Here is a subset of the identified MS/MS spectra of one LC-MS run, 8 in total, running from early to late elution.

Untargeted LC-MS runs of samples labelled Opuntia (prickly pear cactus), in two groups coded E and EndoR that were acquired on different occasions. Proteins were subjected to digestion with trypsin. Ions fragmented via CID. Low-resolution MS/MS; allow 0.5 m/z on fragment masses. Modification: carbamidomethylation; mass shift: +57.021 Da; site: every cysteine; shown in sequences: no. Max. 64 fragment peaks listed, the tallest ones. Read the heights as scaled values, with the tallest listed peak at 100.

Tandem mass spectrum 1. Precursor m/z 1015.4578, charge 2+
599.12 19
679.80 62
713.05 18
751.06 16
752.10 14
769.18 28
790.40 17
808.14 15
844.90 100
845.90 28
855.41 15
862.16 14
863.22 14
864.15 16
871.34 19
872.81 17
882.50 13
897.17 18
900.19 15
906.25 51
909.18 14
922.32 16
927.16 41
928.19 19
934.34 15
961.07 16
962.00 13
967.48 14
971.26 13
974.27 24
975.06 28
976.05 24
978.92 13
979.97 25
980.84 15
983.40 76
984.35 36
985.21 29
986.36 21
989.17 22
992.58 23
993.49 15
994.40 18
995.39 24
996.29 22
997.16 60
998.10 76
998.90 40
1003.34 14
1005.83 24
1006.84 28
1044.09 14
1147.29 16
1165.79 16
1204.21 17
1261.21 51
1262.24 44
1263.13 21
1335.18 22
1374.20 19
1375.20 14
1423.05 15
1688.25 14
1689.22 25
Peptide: YGSYGGALGGGYGTGLGM[+15.9949]YGR, probability 0.99
Bonds covered: 5 of 20
Marked peaks: y5 (599.12); y9 (927.16); y11 (1147.29); y12 (1204.21); y13 (1261.21); y9-H2O (909.18); b9-H2O (808.14); b11-H2O (922.32); b8-H2O or y7-H2O (751.06); y7 or b8 (769.18); y9 isotope (928.19); y13 isotope (1262.24)

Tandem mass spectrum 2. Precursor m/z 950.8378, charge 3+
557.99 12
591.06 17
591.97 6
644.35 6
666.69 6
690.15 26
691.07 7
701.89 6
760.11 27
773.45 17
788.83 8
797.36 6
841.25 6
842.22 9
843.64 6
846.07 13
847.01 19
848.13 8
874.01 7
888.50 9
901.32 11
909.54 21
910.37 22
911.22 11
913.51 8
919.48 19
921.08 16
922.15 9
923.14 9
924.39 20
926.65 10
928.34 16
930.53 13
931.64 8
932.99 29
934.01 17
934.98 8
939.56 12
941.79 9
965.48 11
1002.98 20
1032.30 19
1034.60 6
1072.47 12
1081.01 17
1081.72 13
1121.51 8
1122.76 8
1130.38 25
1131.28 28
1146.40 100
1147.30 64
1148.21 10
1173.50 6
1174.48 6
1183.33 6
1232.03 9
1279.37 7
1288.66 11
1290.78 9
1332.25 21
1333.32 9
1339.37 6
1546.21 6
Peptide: IGQISHSVVLGTLNVGDQGEGVVSDLTR, probability 0.90
Bonds covered: 7 of 27
Marked peaks: y5 (591.06); y6 (690.15); y10 (1032.30); y13 (1332.25); y13++ (666.69); y15++ (773.45); y19++ (965.48); b9 (921.08); b15++ (760.11); b20++ (1002.98); b22++ (1081.01); b23++ (1130.38); b23-H2O++ (1121.51); y8 or b17++ (846.07); y5 isotope (591.97); y6 isotope (691.07); b9 isotope (922.15); y13 isotope (1333.32)

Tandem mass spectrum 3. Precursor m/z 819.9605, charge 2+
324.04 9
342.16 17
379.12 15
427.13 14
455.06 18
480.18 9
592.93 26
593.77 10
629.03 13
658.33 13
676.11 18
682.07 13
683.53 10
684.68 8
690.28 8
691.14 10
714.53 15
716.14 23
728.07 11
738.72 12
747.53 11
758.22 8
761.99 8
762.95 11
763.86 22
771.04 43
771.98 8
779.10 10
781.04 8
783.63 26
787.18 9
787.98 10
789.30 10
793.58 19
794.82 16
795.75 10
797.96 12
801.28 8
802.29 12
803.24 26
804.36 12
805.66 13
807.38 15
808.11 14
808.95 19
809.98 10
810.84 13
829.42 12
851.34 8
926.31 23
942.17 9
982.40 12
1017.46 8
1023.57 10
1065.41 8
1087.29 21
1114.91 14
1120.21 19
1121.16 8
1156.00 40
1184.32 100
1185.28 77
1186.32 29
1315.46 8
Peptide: LPLMPEEVTGLQALK, probability 0.99
Bonds covered: 5 of 14
Marked peaks: y6 (629.03); y8 (829.42); y10 (1087.29); y11 (1184.32); y12 (1315.46); y12++ (658.33); b3 (324.04); b4 (455.06); a4 (427.13); precursor-H2O++ (810.84); y11 isotope (1185.28)

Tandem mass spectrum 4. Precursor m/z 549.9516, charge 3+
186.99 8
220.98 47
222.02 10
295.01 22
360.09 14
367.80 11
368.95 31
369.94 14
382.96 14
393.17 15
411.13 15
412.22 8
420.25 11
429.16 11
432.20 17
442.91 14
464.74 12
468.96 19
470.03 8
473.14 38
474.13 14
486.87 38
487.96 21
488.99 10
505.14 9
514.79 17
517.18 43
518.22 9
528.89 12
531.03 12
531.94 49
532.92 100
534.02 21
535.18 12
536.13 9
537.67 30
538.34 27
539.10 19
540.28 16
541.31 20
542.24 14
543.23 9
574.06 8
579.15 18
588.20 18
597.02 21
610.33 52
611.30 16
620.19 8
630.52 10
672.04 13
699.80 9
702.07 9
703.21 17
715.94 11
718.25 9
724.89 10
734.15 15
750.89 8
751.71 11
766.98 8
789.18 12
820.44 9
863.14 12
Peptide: ELGEWGIENFLNVK, probability 0.99
Bonds covered: 7 of 13
Marked peaks: y3 (360.09); y4 (473.14); y5 (620.19); y7++ (432.20); y9++ (517.18); y10++ (610.33); b4 (429.16); b7++ (393.17); b9++ (514.79); b10++ (588.20); b12++ (702.07); y13-H2O++ (750.89); y4 isotope (474.13)

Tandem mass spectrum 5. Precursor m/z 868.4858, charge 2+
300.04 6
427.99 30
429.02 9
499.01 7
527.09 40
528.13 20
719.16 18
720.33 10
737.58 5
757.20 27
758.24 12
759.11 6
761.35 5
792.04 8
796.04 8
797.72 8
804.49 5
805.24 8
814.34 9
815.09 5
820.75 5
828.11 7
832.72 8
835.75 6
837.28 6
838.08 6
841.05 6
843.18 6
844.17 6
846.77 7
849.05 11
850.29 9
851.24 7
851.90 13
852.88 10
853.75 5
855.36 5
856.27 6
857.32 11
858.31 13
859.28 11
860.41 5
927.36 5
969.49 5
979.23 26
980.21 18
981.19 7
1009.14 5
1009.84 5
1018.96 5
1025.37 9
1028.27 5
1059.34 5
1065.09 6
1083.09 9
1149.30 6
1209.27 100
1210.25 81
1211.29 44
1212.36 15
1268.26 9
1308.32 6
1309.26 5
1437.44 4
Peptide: LWQVPEILPDEVLGK, probability 0.90
Bonds covered: 4 of 14
Marked peaks: y7 (757.20); y11 (1209.27); y13++ (719.16); b3 (427.99); b4 (527.09); b8 (979.23); b9-NH3 (1059.34); a4 (499.01); b3 isotope (429.02); y7 isotope (758.24); b8 isotope (980.21); y11 isotope (1210.25)

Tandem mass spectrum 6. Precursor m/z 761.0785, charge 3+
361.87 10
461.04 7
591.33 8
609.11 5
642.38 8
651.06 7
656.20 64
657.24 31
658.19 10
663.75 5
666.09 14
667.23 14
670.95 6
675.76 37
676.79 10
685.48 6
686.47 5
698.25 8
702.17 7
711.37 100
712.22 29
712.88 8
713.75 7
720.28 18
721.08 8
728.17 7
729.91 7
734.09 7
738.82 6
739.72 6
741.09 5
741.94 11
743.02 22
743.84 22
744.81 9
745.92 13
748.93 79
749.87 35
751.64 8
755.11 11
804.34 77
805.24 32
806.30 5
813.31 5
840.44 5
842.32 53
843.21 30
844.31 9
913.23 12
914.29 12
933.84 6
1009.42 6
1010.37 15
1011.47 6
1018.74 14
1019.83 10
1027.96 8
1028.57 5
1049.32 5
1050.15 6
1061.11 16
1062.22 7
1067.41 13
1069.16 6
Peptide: IIMGSVADYVMSTASVPVTIVK, probability 0.90
Bonds covered: 7 of 21
Marked peaks: y6 (656.20); y8 (842.32); y9 (913.23); y13++ (666.09); y18++ (933.84); y20++ (1027.96); b10 (1049.32); b14++ (720.28); b16++ (813.31); b13-H2O++ (675.76); b14-H2O++ (711.37); b16-H2O++ (804.34); b20++ or y20-H2O++ (1018.74); y6 isotope (657.24); y8 isotope (843.21)

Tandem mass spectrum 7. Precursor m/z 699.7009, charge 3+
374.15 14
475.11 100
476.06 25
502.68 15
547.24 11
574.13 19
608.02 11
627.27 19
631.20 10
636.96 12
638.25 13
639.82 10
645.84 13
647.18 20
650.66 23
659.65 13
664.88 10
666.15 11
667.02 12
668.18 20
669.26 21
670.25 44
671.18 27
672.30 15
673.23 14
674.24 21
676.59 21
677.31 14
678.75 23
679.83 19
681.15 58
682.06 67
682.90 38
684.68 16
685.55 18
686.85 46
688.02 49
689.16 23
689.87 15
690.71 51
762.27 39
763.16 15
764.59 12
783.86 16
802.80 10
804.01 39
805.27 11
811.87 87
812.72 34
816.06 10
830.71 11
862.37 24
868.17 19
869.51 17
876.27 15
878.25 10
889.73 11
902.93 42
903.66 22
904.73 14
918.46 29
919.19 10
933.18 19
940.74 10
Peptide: NFTSQLIEAYNELVTVQK, probability 0.99
Bonds covered: 6 of 17
Marked peaks: y3 (374.15); y4 (475.11); y9++ (547.24); y15++ (868.17); y16++ (918.46); b13++ (762.27); b14++ (811.87); b16-H2O++ (902.93); y4 isotope (476.06)

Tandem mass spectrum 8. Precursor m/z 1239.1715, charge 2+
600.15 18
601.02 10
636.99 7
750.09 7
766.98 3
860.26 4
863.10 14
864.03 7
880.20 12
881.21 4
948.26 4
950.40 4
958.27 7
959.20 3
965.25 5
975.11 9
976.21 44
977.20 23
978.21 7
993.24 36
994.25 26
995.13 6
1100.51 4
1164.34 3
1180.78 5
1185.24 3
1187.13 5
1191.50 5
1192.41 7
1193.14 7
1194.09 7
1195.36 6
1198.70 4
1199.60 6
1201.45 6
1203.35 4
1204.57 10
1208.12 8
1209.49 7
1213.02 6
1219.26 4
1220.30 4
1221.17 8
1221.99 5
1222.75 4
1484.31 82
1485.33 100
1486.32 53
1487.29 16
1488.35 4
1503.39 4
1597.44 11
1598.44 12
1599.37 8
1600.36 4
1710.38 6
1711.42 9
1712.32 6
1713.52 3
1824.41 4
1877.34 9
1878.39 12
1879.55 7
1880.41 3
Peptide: GYNYGVILIPEGLIDFIPEVQK, probability 0.90
Bonds covered: 6 of 21
Marked peaks: y5 (600.15); y7 (860.26); y13 (1484.31); y14 (1597.44); b7 (766.98); b8 (880.20); b9 (993.24); b11 (1219.26); y8-NH3 (958.27); b6-NH3 (636.99); b7-NH3 (750.09); b8-NH3 (863.10); b9-NH3 (976.21); a9 (965.25); y8 or b9-H2O (975.11); b8-NH3 isotope (864.03); b8 isotope (881.21); y8-NH3 isotope (959.20); b9-NH3 isotope (977.20); b9 isotope (994.25); b11 isotope (1220.30); y14 isotope (1598.44)